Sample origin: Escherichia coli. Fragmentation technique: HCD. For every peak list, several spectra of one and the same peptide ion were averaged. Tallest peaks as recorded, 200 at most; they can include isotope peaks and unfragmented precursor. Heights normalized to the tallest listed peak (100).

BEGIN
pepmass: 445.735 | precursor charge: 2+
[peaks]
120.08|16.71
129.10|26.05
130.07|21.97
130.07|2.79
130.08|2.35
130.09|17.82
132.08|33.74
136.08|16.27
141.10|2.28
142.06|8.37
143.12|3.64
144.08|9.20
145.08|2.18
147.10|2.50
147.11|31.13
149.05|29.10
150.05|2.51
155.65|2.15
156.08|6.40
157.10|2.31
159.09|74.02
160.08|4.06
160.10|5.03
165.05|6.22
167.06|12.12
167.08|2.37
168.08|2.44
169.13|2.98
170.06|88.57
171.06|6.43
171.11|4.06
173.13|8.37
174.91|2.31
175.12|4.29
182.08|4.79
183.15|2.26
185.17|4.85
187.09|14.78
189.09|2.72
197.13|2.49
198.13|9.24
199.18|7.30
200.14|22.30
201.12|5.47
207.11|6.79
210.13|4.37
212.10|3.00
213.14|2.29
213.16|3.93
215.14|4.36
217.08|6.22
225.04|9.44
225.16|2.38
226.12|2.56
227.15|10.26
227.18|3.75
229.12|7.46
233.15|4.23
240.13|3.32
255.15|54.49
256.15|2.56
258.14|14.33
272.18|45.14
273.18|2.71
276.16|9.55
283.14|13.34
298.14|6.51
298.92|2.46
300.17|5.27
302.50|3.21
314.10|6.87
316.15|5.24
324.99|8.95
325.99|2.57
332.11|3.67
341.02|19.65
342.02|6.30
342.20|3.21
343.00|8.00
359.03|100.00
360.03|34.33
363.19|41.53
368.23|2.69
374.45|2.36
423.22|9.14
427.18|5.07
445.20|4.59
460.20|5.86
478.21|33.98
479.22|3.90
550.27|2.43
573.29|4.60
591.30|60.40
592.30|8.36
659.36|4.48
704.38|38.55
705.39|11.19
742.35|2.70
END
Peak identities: y1 at 147.11 | y2 at 276.16 | y3 at 363.19 | y4 at 478.21 | y5 at 591.30 | y6 at 704.38 | b2 at 300.17 | y1-H2O at 129.10 | y1-NH3 at 130.09 | y2-H2O at 258.14 | y4-H2O at 460.20 | y5-H2O at 573.29 | a2 at 272.18 | LDS-H2O internal at 298.14 | DSE-H2O internal at 314.10 | LDS internal at 316.15 | DSE internal at 332.11 | LLD internal at 342.20 | LDSE internal at 445.20 | imm W at 159.09 | imm W M+1 at 160.10 | a2 M+1 at 273.18 | y4 M+1 at 479.22 | y5 M+1 at 592.30 | y6 M+1 at 705.39
Putative IDs:
1. WLLDSEK, 0.99
Modified residues: none
Monoisotopic mass: 889.4545 Da
Protein: Autonomous glycyl radical cofactor (grcA, P68066)
Residues: 20-26
Protein's organism: Escherichia coli
Residues the ladder does not order: none